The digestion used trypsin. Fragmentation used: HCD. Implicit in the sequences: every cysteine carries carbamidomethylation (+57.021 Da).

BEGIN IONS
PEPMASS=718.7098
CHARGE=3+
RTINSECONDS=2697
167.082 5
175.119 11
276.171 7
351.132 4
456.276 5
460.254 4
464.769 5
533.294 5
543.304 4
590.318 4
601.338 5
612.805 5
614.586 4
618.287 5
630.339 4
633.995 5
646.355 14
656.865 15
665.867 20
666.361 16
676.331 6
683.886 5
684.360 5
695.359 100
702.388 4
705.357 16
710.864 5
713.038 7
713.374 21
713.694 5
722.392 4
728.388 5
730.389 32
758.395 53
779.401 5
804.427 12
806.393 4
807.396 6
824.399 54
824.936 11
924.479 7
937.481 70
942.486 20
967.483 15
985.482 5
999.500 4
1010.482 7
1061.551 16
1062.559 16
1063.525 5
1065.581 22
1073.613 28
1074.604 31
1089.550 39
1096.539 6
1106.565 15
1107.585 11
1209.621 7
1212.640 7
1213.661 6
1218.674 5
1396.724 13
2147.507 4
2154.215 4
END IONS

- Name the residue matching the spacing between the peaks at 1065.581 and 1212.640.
  The spacing comes out at 147.059. That corresponds to phenylalanine (F), residue mass 147.068.

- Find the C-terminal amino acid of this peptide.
  Arginine, i.e. R.

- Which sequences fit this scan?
  1. RWLSSQPSFKLEPTQGHR: 99%

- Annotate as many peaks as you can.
  - y1, 175.119
- FK internal, 276.171
- b3, 456.276
- PSFK internal, 460.254
- y9(2+), 533.294
- b4, 543.304
- b5, 630.339
- b11-18(2+), 656.865
- b11(2+), 665.867
- y6, 695.359
- prec-17(3+), 713.038
- b12(2+), 730.389
- b6, 758.395
- y7-18, 806.393
- y7, 824.399
- b8-18, 924.479
- y8, 937.481
- b8, 942.486
- a9, 1061.551
- a9 isotope, 1062.559
- y9, 1065.581
- b9, 1089.550
- y10, 1212.640
- y12, 1396.724

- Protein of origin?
  Cyclin-T1 (CCNT1, O60563), residues 333 to 350.